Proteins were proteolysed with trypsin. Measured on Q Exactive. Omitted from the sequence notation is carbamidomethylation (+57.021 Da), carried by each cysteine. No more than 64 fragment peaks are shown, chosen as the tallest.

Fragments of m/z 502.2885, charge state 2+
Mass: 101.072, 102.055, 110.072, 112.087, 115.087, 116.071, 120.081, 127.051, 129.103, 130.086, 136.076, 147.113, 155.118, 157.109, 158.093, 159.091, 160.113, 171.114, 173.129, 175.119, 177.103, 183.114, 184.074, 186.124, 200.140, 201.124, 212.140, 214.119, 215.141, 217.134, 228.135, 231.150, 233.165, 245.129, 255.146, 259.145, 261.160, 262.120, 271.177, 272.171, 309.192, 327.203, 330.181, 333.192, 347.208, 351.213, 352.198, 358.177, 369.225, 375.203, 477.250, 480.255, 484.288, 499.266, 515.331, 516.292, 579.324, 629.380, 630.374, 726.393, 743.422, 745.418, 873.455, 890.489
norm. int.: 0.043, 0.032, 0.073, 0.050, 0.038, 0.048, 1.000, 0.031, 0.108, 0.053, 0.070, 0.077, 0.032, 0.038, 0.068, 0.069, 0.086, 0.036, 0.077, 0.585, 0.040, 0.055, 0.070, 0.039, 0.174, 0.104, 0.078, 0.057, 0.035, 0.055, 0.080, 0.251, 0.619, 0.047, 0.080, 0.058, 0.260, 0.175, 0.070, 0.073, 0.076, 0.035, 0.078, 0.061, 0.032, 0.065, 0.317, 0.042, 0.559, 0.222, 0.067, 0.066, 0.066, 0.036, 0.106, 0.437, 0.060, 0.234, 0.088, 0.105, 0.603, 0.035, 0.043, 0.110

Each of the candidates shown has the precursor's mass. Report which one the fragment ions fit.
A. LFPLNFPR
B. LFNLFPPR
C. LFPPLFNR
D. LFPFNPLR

Final answer: B, LFNLFPPR.

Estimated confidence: very high, 99%
Peak identities: 112.087 -> imm. R-NH3; 120.081 -> imm. F; 157.109 -> y1-H2O; 158.093 -> y1-NH3; 175.119 -> y1; 200.140 -> int(NL-CO); 217.134 -> int(FP-CO); 228.135 -> int(NL); 233.165 -> a2; 245.129 -> int(FP); 255.146 -> y2-NH3; 261.160 -> b2; 262.120 -> int(FN); 272.171 -> y2; 347.208 -> a3; 351.213 -> y3-H2O; 352.198 -> y3-NH3; 358.177 -> b3-NH3; 369.225 -> y3; 375.203 -> b3; 499.266 -> y4-NH3; 516.292 -> y4; 629.380 -> y5; 726.393 -> y6-NH3; 743.422 -> y6; 873.455 -> y7-NH3; 890.489 -> y7